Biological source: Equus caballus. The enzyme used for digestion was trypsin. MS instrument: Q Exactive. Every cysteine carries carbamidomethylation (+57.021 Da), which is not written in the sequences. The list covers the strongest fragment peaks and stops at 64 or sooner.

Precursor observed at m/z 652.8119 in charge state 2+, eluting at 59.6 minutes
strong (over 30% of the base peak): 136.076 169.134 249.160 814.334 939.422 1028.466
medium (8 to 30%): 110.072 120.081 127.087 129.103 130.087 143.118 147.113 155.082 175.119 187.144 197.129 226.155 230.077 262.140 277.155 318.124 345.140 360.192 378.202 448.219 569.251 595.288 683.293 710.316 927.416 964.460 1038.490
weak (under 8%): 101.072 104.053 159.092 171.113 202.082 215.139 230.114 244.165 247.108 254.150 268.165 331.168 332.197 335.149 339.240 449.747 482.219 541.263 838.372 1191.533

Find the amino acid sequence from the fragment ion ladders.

Since the precursor at m/z 652.8119 has charge 2+, its neutral mass is 1303.609 Da.

y series, read from the C-terminus, beginning at water plus a proton (19.018):
y1 175.119: +156.101 = R
y2 335.149: +160.030 = C(+57.02)
y3 482.219: +147.070 = F
y4 569.251: +87.032 = S
y5 683.293: +114.042 = N
y6 814.334: +131.041 = M
y7 927.416: +113.082 = L/I
y8 1028.466: +101.050 = T
y9 1191.533: +163.067 = Y
From: last y ion; to: whole peptide (MH+); difference: 113.08 = L/I

Start at 1.007 (a proton) and follow the b series from the N-terminus:
b2 277.155: +276.148 = a mass that would fit L/I + Y
b3 378.202: +101.047 = T

matched_peptide = LYTIMNSFCR; calculated_mass = 1303.605 Da. Note that the steps do not separate L from I.

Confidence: very strong, 99%
Fragment assignments: 104.05 (M immonium), 120.08 (F immonium), 136.08 (Y immonium), 175.12 (y1), 187.14 (int. TI-CO), 197.13 (int. TI-H2O), 202.08 (int. NS), 215.14 (int. TI), 249.16 (a2), 277.16 (b2), 318.12 (y2-NH3), 335.15 (y2), 360.19 (b3-H2O), 378.20 (b3), 482.22 (y3), 569.25 (y4), 683.29 (y5), 814.33 (y6), 927.42 (y7), 1028.47 (y8), 1191.53 (y9)